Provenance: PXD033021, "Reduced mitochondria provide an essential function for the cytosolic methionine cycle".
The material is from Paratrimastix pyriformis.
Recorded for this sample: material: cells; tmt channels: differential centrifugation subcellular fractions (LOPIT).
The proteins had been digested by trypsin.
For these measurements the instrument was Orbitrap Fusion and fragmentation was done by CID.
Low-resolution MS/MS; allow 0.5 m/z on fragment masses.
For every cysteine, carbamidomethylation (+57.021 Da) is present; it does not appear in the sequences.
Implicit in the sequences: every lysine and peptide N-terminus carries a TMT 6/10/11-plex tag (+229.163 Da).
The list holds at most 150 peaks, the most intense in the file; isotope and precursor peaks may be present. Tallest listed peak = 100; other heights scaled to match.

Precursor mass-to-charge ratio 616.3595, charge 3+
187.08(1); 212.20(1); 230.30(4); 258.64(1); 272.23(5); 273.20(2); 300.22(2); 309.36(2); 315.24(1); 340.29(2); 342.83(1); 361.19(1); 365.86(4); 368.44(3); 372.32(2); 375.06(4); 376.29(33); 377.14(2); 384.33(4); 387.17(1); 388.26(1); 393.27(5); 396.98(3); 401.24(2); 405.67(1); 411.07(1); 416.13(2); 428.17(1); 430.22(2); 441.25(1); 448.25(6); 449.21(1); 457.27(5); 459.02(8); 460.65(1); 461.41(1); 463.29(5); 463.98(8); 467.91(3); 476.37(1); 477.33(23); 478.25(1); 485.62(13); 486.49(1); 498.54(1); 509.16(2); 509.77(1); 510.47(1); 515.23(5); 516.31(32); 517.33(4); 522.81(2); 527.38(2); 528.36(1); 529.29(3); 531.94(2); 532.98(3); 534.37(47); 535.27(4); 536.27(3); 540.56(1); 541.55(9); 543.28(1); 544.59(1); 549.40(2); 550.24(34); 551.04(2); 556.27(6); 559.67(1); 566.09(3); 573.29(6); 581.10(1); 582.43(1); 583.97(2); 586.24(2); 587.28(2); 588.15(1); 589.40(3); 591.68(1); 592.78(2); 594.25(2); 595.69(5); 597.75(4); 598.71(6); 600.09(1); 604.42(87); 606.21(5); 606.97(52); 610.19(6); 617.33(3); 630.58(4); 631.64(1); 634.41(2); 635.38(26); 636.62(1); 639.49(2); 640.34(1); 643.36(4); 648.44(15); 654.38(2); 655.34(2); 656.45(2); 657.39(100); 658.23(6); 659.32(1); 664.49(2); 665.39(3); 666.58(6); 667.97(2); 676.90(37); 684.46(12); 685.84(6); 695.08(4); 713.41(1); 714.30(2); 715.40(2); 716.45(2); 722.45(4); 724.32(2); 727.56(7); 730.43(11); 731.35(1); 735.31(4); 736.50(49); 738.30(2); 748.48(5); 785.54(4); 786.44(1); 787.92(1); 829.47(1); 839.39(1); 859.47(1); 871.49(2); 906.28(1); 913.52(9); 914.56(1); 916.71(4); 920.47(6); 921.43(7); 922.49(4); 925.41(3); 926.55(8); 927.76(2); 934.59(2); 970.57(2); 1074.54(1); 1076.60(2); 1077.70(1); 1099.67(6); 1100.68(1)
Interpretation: AALAQTQGELTGTK
Confidence: very high, 99%
Chemical formula: C74[13C]8H141N19[15N]2O26
Calculated mass: 1846.0566 Da
Error: +0.1 ppm
Matched intensity: 58%
Backbone bonds with an ion: 9 of 13
From protein: E3 ubiquitin-protein ligase HECTD1 (PAPYR_9172, A0ABQ8UEP8)
Order not shown by the fragments: A1-Q5
Peaks accounted for:
y1: 376.29
y1 M+1: 377.14
y7-18(2+): 459.02
y7(2+): 467.91
y2: 477.33
y2 M+1: 478.25
b8(2+): 485.62
y3-18: 516.31
y3: 534.37
y3 M+1: 535.27
b9-18(2+): 541.55
b9(2+): 550.24
b10(2+): 606.97
y4: 635.38
b11-18(2+): 648.44
b11(2+): 657.39
b12-18(2+): 676.90
b5: 684.46
y5-18: 730.43
y5-18 M+1: 731.35
b13(2+): 736.50
y5: 748.48
b6: 785.54
b6 M+1: 786.44
b7: 913.52
b7 M+1: 914.56
b9: 1099.67
b9 M+1: 1100.68